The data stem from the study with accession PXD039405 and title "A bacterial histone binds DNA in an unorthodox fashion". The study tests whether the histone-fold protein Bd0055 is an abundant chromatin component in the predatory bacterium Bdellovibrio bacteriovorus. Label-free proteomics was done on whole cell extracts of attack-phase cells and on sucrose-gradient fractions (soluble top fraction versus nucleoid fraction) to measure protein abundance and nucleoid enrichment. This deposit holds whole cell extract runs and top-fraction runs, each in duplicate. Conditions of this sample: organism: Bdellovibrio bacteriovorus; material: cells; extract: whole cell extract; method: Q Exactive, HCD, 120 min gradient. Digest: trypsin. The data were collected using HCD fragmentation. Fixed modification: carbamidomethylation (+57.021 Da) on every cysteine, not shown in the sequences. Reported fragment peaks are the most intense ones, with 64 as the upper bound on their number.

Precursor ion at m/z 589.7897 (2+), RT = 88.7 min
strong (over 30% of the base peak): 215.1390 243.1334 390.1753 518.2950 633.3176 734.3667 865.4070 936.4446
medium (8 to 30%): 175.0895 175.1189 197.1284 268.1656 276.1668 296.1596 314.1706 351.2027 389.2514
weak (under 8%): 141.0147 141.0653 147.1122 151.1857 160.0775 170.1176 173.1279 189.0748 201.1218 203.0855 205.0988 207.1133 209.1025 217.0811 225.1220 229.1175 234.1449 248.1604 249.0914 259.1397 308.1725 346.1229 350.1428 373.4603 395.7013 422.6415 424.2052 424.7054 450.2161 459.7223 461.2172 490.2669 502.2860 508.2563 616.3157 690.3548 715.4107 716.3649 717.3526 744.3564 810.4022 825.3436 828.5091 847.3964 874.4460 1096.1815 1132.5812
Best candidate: ELAMTDELTR
Match probability: 99%
Competing matches: nothing close
Chemical formula: C48H83N13O19S
Calculated mass: 1177.5649 Da
Explained intensity: 74%
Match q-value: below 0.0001
Source protein: diguanylate cyclase (B9G79_00860, A0A1Z3N416)
Protein positions: 452-461
Species: Bdellovibrio bacteriovorus
Order not fixed by the main ion series: E1-L2
Peak labels: 175.0895: internal AM-CO, 175.1189: y(1)+, 203.0855: internal AM, 215.1390: a(2)+, 217.0811: internal TD, 225.1220: b(2)-H2O+, 243.1334: b(2)+, 259.1397: y(2)-NH3+, 276.1668: y(2)+, 296.1596: b(3)-H2O+, 314.1706: b(3)+, 346.1229: internal TDE, 389.2514: y(3)+, 424.2052: y(7)-H2O++, 459.7223: y(8)-H2O++, 518.2950: y(4)+, 633.3176: y(5)+, 734.3667: y(6)+, 847.3964: y(7)-H2O+, 865.4070: y(7)+, 936.4446: y(8)+